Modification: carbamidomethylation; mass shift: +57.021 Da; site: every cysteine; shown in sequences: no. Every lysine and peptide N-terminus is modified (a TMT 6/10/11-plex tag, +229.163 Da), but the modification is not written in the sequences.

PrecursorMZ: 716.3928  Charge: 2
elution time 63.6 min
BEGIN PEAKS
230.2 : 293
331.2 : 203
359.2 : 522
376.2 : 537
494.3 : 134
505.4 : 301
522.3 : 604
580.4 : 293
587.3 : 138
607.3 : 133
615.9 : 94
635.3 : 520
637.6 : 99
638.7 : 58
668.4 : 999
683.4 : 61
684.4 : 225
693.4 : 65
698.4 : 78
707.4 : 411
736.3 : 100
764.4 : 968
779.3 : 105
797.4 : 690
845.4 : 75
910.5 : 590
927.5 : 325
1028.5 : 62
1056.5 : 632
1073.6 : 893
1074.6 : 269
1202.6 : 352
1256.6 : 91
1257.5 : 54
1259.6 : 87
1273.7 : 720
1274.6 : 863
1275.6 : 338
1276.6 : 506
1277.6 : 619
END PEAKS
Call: EYLEYEK
Reliability: 99%
Backbone bonds with an ion: 6 of 6 | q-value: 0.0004 | Measured neutral mass: 1430.771 Da
Peak labels: 376.2: y1 | 505.4: y2 | 668.4: y3 | 797.4: y4 | 910.5: y5 | 1073.6: y6 | 359.2: b1 | 522.3: b2 | 635.3: b3 | 764.4: b4 | 927.5: b5 | 1056.5: b6 | 779.3: y4-H2O | 331.2: a1 | 494.3: a2 | 607.3: a3 | 736.3: a4 | 1028.5: a6 | 707.4: prec-H2O²⁺ | 1074.6: y6 isotope

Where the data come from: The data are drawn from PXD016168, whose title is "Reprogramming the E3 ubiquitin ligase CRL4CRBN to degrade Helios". The sample material stems from Homo sapiens. Recorded for this sample: run type: fraction series; strain: Jurkat; material: cells; health: T-cell acute lymphoblastic leukemia cell line; time: 4 hours; tmt channels: vehicle (DMSO) x3, ALV1 1 µM, ALV2 1 µM; fraction: 1. Cleavage enzyme: trypsin. Instrument used: Orbitrap Fusion Lumos. Fragmentation used: CID. Low-resolution MS/MS; allow 0.5 m/z on fragment masses.